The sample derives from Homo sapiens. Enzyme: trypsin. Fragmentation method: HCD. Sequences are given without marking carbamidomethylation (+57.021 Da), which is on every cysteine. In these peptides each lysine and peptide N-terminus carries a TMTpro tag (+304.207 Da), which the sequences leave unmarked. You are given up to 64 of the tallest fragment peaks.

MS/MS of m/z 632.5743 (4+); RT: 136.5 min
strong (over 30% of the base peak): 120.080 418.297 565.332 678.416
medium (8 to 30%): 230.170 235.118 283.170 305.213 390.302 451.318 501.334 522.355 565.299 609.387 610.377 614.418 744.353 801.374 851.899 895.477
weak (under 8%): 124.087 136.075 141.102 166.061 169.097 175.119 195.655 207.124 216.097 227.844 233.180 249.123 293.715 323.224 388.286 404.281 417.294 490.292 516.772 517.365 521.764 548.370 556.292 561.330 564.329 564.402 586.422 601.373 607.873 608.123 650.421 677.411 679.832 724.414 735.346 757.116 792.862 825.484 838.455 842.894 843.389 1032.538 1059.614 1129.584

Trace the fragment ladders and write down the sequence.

The neutral mass calculated from the precursor m/z 632.5743 and charge 4+ is 2526.268 Da.

In the y series, reading runs from the C-terminus and begins at water plus a proton (19.018):
y1 451.318: +432.300 = K(+304.21)
y2 522.355: +71.037 = A
y3 609.387: +87.032 = S
y4 724.414: +115.027 = D
y5 838.455: +114.041 = N
y6 895.477: +57.022 = G
y7 1032.538: +137.061 = H
y8 1129.584: +97.046 = P
Difference between MH+ and the last y ion: 1397.69 = residues not identified by this step

b ladder from the N-terminus, baseline proton = 1.007:
b1 418.297: +417.290 = L/I with the terminal +304.21
b2 565.332: +147.035 = M(+15.99)
b3 678.416: +113.084 = L/I
b4 825.484: +147.068 = F

Between the cleavages of b 825.484 and y 1129.584, by the precursor mass: 573.21 = residues not identified by this step

Together the steps give LM[+15.9949]LF<gap 573.21>PHGNDSAK, with each open stretch written as its mass. Read L as L or I.

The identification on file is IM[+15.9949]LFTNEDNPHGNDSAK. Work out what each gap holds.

573.21 Da is TNEDN, whose residues add up to 573.203.
Peptide mass: 2526.267 Da (calculated).

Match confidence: very strong
Fragment assignments:
imm F: 120.080
int(PH-28): 207.124
int(TN): 216.097
int(PH): 235.118
int(FT): 249.123
tag ion: 305.213
a1: 390.302
b1: 418.297
y1: 451.318
b2-64: 501.334
y7^2+: 516.772
y2: 522.355
y8-18^2+: 556.292
y8^2+: 565.299
b2: 565.332
y3: 609.387
b3-64: 614.418
a3: 650.421
b3: 678.416
y10^2+: 679.832
y4: 724.414
y11-18^2+: 735.346
y11^2+: 744.353
y12-17^2+: 792.862
y12^2+: 801.374
b4: 825.484
y5: 838.455
y13-18^2+: 842.894
y13-17^2+: 843.389
y13^2+: 851.899
y6: 895.477
y7: 1032.538
y8: 1129.584